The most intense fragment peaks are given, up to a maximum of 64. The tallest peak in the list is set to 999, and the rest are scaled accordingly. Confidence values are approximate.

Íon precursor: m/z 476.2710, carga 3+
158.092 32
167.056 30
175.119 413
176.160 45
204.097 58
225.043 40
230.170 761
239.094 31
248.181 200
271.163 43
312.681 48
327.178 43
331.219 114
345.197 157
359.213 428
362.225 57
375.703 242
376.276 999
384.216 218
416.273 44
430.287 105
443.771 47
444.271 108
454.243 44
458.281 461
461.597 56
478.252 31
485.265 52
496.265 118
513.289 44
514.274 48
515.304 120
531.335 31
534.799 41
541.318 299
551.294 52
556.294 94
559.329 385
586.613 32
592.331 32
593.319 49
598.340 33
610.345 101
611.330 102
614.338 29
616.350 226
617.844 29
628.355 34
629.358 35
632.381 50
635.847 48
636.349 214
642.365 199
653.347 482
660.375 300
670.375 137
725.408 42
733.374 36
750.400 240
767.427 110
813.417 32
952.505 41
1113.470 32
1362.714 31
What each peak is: y_1 +R = 175.119, y_2 +R = 331.219, y_5 +PNQ = 670.375, y_6 +P = 767.427, y_6++ = 384.216, y_8++ +TT = 485.265, y_9++ +V = 534.799, b_1 +(tmt)-E = 359.213, b_2 +V = 458.281, b_3 +T = 559.329, b_4 +T = 660.375, y_1-NH3 = 158.092, y_4-NH3 = 556.294, y_5-NH3 = 653.347, y_5-NH3++ = 327.178, y_6-NH3 = 750.400, y_6-NH3++ = 375.703, y_8-NH3 = 952.505, b_3-H2O = 541.318, b_4-H2O = 642.365, b_9-H2O++ = 617.844, a_2 = 430.287, a_3 = 531.335, a_4 = 632.381, internal-PNQR = 496.265, internal-PPNQR = 593.319, intact tag = 230.170
Possible peptides: {"(tmt)-EVTTPPNQRR": 0.99}
PTMs: a TMT 6/10/11-plex tag on the N-terminus
Molecular formula: C57[13C]4H104N19[15N]O19
Explained intensity: 62%
Bond coverage: 7 of 9
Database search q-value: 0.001
Protein's organism: Homo sapiens
Observed mass: 1425.791 Da
Residues whose order the peaks leave open: P6-Q8

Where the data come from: The analysed material came from Homo sapiens. Sample conditions: material: lung tissue; clinical group: never-smoker lung adenocarcinoma without EGFR or ALK alteration; extract: tryptic peptides, high-pH reversed-phase fraction, global proteome; fraction: 24. Proteolytic enzyme: trypsin. Fragmentation: HCD; instrument: Q Exactive.